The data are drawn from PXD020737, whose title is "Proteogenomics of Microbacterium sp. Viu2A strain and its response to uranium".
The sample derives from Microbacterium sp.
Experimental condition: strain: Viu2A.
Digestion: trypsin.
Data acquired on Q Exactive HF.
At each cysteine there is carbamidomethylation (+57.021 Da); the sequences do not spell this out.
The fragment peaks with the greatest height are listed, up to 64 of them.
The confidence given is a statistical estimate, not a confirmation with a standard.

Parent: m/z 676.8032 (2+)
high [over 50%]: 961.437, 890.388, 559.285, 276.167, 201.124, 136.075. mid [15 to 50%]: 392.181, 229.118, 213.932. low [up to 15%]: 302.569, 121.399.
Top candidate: DLYASEDPADTR (90%)
Elemental formula: C56H85N15O24 | Matched intensity: 83% | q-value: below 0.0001 | Order not shown by the fragments: D1-L2, S5-D7, P8-D10, T11-R12
Peak identities: 136.08 Imm-Y, 559.29 y5+, 201.12 a2+, 276.17 y2+, 890.39 y8+, 229.12 b2+, 392.18 b3+